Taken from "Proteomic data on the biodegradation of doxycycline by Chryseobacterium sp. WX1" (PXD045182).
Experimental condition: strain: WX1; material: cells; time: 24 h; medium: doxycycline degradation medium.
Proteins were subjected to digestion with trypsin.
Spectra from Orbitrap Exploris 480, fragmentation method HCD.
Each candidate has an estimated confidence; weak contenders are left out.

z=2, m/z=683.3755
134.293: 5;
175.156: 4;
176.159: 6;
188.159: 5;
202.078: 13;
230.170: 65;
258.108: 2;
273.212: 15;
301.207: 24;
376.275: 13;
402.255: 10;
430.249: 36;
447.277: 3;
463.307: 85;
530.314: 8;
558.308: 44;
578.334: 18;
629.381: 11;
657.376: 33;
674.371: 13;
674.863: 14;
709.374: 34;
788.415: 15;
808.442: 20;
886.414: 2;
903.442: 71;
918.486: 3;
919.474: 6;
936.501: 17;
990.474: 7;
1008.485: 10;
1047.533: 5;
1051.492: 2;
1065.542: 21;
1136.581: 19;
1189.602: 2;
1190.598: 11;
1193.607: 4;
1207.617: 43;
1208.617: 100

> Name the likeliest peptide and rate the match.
{"(+229.16)-AEQVMDSK(+229.16)": "99%"}

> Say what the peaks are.
y(2) 463.307 | b(6) 903.442 | intact tag 230.170 | b(3) 558.308 | b(2) 430.249 | y(4) 709.374 | b(4) 657.376 | b(1) 301.207 | y(7) 1065.542 | y(5) 808.442 | y(3) 578.334 | y(6) 936.501 | a(1) 273.212 | b(5) 788.415 | parent-NH3++ 674.863 | parent-H2O++ 674.371 | y(1) 376.275 | a(4) 629.381 | a(2) 402.255 | a(3) 530.314 | b(7) 990.474 | y(6)-NH3 919.474 | y(7)-H2O 1047.533 | y(6)-H2O 918.486 | b(6)-NH3 886.414 | int EQ 258.108